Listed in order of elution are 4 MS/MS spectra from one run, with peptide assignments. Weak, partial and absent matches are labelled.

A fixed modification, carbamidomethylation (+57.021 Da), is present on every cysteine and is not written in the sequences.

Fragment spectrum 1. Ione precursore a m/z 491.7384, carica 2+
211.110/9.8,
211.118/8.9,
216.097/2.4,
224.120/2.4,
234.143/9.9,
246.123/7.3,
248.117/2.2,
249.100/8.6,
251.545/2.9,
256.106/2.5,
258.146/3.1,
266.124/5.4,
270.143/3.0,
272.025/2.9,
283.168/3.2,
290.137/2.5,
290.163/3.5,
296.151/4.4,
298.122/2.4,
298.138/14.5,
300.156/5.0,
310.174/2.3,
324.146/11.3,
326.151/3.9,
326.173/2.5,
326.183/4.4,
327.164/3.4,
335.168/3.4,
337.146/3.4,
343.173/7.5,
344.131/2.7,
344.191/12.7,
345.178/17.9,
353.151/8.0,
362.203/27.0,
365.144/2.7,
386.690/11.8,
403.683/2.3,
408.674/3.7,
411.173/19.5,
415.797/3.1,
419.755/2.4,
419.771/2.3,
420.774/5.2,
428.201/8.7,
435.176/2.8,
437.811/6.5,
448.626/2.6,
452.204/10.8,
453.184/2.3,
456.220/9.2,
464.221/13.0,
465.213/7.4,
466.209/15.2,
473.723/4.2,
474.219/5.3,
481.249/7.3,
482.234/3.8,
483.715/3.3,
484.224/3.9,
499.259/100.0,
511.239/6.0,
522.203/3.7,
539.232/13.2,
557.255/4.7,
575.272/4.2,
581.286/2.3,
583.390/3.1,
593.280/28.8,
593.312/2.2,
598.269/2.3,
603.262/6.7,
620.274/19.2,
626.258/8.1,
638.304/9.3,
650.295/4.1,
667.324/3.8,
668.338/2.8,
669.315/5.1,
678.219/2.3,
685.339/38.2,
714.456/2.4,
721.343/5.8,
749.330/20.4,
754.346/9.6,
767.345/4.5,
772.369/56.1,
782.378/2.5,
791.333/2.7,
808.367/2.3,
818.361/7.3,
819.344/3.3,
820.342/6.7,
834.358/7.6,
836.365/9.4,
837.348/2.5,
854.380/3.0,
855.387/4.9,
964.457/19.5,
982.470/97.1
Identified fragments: no ion series assigned
Likeliest peptide: none found
Precursor neutral mass: 981.462 Da

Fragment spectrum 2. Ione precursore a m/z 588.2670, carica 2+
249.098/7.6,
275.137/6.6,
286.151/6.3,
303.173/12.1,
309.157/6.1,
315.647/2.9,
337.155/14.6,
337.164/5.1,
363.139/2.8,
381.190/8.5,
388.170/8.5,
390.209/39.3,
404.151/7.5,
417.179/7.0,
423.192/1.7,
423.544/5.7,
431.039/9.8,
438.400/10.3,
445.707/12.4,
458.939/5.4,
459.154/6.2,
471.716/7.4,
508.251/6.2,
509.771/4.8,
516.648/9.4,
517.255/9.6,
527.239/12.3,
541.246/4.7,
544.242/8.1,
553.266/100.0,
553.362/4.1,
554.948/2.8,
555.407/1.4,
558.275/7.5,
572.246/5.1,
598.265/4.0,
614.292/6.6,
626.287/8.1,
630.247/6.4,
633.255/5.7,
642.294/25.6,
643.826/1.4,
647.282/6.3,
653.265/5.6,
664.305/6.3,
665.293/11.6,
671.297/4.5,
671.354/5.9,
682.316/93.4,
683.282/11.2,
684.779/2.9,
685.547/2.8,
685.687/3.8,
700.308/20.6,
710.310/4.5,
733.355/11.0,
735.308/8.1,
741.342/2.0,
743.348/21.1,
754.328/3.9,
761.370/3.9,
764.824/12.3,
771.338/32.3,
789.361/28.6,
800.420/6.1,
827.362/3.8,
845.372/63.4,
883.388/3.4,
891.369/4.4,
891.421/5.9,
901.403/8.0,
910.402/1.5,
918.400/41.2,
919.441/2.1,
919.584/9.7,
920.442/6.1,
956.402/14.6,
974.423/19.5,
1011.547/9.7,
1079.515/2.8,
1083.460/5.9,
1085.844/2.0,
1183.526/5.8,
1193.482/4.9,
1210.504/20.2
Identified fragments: 303.173 -> y3; 390.209 -> y4; 647.282 -> y6; 626.287 -> b6; 286.151 -> y3-NH3; 544.242 -> y10-NH3 2+
Likeliest peptide: ADWVGPCSAGR, 0.30
Precursor neutral mass: 1174.519 Da

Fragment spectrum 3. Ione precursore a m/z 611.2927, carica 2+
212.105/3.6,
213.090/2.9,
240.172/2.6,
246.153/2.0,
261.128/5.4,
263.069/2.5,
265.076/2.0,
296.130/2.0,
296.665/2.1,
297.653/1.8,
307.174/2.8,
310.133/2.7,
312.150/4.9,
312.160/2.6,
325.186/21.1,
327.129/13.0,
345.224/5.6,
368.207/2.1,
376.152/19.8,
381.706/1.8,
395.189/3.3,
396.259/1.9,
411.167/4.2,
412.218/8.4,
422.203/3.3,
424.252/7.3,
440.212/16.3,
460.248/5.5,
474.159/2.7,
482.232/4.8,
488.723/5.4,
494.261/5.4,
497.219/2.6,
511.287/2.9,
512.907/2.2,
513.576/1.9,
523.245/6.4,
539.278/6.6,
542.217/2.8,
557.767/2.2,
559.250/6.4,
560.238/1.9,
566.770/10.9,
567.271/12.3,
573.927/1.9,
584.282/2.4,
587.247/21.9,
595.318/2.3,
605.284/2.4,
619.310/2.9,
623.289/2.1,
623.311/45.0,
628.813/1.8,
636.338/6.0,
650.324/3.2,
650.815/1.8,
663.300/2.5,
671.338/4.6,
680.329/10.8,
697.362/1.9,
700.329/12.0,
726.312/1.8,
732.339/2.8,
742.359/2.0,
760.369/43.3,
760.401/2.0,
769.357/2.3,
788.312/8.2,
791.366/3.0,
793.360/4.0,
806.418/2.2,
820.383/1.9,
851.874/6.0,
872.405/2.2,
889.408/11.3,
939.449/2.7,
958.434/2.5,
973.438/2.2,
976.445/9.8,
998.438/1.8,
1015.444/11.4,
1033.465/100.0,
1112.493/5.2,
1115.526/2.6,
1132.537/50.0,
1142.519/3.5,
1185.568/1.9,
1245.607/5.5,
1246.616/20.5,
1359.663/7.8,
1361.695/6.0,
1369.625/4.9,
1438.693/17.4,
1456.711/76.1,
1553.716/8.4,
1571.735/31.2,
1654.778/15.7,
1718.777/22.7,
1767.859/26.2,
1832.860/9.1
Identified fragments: no ion series assigned
Likeliest peptide: unidentified
Precursor neutral mass: 1220.571 Da
A peptide near this m/z would explain some peaks: IM[Oxidation]DPNIVGSEHYDVAR, charge 3, m/z 611.29; its peaks: 261.128 -> b2; 345.224 -> y3; 376.152 -> b3; 460.248 -> y4; 587.247 -> b5; 623.311 -> y5; 700.329 -> b6; 760.369 -> y6; 976.445 -> y8; 1033.465 -> y9; 1132.537 -> y10; 1359.663 -> y12; 1456.711 -> y13; 1571.735 -> y14; 1718.777 -> y15

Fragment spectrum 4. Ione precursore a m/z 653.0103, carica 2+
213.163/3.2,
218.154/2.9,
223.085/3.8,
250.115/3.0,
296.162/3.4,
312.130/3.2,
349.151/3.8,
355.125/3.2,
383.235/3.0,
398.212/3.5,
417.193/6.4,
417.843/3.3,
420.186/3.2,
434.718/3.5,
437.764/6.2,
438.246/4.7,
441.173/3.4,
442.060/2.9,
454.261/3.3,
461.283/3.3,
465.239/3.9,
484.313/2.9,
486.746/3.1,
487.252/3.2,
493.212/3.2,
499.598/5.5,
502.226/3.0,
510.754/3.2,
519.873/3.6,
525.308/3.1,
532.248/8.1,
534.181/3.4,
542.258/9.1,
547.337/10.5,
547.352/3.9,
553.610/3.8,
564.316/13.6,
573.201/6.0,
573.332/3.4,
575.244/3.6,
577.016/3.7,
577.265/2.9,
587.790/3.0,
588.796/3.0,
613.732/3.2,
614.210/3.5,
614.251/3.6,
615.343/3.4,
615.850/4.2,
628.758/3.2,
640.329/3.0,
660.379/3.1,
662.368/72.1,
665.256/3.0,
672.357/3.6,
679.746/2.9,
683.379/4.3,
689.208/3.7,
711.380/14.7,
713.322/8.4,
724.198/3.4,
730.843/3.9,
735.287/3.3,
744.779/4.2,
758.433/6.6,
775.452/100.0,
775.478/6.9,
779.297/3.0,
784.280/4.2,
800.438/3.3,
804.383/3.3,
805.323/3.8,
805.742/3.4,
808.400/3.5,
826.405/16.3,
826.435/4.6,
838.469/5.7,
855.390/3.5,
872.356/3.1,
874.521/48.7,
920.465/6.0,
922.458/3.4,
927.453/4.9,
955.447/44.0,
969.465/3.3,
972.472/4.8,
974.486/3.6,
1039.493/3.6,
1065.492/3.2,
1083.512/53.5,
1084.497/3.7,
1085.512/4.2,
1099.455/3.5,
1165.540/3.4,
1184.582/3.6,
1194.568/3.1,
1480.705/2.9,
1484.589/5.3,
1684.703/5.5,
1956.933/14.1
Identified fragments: no ion series assigned
Likeliest peptide: unidentified
Precursor neutral mass: 1304.006 Da
A peptide near this m/z would explain some peaks: LVDHVFDEQVIDSLTVK, charge 3, m/z 653.01; its peaks: 564.316 -> b5; 662.368 -> y6; 711.380 -> b6; 775.452 -> y7; 826.405 -> b7; 874.521 -> y8; 955.447 -> b8; 1083.512 -> b9

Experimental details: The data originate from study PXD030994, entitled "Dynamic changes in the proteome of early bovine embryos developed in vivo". The sample analysed here came from Bos taurus. enzyme=trypsin. The peptides were measured on timsTOF Pro.